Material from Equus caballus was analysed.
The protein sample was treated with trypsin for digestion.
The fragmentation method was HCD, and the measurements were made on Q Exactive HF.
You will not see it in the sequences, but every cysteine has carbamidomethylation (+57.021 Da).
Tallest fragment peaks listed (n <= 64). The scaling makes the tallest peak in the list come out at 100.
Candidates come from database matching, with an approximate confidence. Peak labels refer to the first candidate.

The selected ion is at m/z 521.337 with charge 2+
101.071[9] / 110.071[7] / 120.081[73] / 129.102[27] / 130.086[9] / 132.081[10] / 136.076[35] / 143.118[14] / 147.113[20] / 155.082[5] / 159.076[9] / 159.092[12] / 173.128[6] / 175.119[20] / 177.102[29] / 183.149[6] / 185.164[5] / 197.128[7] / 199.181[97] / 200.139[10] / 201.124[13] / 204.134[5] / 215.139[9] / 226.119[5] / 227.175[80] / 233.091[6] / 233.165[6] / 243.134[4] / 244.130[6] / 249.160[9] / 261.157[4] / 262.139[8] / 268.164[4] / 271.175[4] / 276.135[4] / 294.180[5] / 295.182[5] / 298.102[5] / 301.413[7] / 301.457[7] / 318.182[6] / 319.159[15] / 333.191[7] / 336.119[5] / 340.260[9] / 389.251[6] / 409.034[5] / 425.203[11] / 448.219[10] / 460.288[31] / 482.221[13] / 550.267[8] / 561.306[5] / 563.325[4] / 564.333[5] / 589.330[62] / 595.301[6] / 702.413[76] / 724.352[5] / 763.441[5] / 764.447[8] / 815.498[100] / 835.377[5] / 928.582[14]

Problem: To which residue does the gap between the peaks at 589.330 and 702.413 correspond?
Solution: gap=113.083; residue=leucine or isoleucine (L/I); residue mass=113.084

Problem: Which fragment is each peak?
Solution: 175.12 (y1), 389.25 (y3), 460.29 (y4), 589.33 (y5), 702.41 (y6), 815.50 (y7), 928.58 (y8), 227.18 (b2), 340.26 (b3), 271.18 (y2-NH3), 199.18 (a2), 197.13 (TI-H2O internal), 215.14 (TI internal), 243.13 (LE internal)

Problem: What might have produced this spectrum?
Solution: {"LLLLEATIR": 0.99}

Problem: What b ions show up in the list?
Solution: b2 and b3.